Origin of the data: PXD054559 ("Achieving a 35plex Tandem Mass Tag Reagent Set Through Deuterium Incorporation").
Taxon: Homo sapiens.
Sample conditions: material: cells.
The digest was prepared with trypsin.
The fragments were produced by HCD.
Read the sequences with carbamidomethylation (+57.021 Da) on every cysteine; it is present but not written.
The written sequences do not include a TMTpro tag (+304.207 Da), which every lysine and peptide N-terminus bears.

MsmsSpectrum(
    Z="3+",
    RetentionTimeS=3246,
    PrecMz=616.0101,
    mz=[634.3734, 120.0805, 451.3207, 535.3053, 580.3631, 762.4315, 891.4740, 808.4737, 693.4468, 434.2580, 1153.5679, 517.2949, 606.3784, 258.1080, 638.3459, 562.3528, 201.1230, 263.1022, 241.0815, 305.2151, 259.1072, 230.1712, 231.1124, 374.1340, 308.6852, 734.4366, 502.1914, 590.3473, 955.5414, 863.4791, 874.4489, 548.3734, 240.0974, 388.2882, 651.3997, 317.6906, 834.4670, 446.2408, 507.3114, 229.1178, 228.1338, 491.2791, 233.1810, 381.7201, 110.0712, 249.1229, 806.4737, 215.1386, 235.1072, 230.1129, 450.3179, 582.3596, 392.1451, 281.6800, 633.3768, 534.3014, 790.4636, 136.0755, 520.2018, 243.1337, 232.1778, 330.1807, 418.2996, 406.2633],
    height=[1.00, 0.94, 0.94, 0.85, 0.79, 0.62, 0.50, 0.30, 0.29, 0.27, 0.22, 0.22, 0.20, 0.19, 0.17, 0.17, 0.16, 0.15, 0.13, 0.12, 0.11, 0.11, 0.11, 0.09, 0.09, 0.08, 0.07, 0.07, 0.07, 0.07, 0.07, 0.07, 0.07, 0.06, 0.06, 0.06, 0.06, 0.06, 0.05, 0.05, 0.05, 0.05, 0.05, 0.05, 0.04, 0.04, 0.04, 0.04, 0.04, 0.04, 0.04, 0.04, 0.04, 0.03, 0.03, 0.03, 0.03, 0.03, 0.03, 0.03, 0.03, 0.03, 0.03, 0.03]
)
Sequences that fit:
* ETVQEFDLEK - confident
PTMs: only the fixed ones; Molecular formula: C70[13C]14H134N14[15N]4O27; Precursor error: +3.7 ppm; Explained intensity: 83%; Bond coverage: 9 of 9; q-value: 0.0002; Neutral mass: 1845.008 Da; Residues whose order the peaks leave open: none
Fragment ions: 634.3734 is b3; 120.0805 is imm F; 451.3207 is y1; 535.3053 is b2; 580.3631 is y2; 762.4315 is b4; 891.4740 is b5; 808.4737 is y4; 693.4468 is y3; 434.2580 is b1; 1153.5679 is b7; 517.2949 is b2-18; 606.3784 is a3; 258.1080 is int(QE); 562.3528 is y2-18; 201.1230 is int(TV); 263.1022 is int(FD); 305.2151 is whole tag; 374.1340 is int(EFD-18); 734.4366 is a4; 955.5414 is y5; 863.4791 is a5; 874.4489 is b5-17; 240.0974 is int(QE-18); 507.3114 is a2; 229.1178 is int(DL); 228.1338 is int(VQ); 215.1386 is int(LE-28); 235.1072 is int(FD-28); 230.1129 is int(QE-28); 392.1451 is int(EFD); 281.6800 is y2-18^2; 790.4636 is y4-18; 520.2018 is int(QEFD); 243.1337 is int(LE); 406.2633 is a1